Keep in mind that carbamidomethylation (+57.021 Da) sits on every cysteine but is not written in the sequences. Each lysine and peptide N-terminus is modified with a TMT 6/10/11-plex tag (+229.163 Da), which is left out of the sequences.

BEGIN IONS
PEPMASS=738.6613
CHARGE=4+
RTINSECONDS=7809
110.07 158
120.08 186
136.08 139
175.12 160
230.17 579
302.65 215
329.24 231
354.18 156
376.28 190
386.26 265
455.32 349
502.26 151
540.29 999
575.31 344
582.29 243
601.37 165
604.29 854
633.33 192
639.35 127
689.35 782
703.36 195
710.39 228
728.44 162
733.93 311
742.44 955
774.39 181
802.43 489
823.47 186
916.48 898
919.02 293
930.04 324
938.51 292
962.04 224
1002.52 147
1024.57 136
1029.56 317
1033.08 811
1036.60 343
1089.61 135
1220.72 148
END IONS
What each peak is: 175.12 [y1 +R] | 604.29 [y5] | 302.65 [y5²⁺] | 703.36 [y6 +V] | 774.39 [y7 +A] | 962.04 [y15²⁺] | 329.24 [b1 +V] | 575.31 [b3 +MD] | 689.35 [b4 +N] | 802.43 [b5 +L] | 916.48 [b6 +N] | 1029.56 [b7 +L] | 742.44 [b9²⁺ +PK] | 919.02 [b12²⁺ +PQQ] | 1033.08 [b14²⁺ +ID] | 1089.61 [b15²⁺ +I] | 540.29 [y5-CH4SO] | 639.35 [y6-CH4SO] | 710.39 [y7-CH4SO] | 823.47 [y8-CH4SO] | 938.51 [y9-CH4SO] | 930.04 [y15-CH4SO²⁺] | 733.93 [b9-NH3²⁺] | 1024.57 [b14-NH3²⁺] | 354.18 [int. PQQ] | 455.32 [int. PK] | 582.29 [int. PQQID] | 230.17 [tag ion]
Interpretation: VMDNLNLPKPQQIDIAVPANM(+15.99)R
Chance of being right: 99%
Modified residues: oxidation on M21 | Formula: C123[13C]8H221N33[15N]2O37S2 | Theoretical neutral mass: 2950.6138 Da | Error: +0.8 ppm | Explained intensity: 83% | Source protein: Metallo-beta-lactamase domain-containing protein (ETHE1, A0ABI7Z1N7) | Location: 225-246 | Precursor neutral mass: 2950.616 Da

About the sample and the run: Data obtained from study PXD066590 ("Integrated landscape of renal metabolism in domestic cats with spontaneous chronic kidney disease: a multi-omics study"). Sample species: Felis catus. Sample conditions: material: kidney medulla. Digestion enzyme: trypsin. What were the spectra measured on? Orbitrap Fusion Lumos.